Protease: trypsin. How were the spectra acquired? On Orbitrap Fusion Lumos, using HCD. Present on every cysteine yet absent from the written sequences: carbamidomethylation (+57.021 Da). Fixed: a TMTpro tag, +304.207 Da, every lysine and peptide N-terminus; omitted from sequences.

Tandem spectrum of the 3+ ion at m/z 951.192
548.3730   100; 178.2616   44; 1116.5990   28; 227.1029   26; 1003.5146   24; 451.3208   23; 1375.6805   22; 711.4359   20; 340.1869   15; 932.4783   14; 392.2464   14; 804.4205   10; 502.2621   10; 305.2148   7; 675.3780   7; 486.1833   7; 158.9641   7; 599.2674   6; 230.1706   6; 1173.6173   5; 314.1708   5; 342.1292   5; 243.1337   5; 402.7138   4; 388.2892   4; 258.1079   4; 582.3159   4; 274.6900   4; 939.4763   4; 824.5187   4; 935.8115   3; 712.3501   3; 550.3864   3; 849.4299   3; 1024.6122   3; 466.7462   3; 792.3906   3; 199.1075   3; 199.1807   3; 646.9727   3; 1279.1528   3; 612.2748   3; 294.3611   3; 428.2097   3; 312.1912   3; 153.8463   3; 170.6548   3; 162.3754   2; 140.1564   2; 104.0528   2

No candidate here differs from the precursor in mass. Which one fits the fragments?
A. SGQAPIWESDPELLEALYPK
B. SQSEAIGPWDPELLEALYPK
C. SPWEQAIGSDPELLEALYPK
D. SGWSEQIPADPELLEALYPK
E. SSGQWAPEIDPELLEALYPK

It is C, SPWEQAIGSDPELLEALYPK.

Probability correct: 0.90
Labelled peaks: y1 451.32, y2 548.37, y2(2+) 274.69, y3 711.44, y4 824.52, b1 392.25, b3 675.38, b4 804.42, b5 932.48, b6 1003.51, b7 1116.60, b8 1173.62, b10 1375.68, internal PE-CO 199.11, internal PE 227.10, internal EL 243.13, internal EQ 258.11, internal LEA 314.17, internal PEL 340.19, internal DPE 342.13, internal PELLE 582.32, internal PWEQA 612.27, intact tag 305.21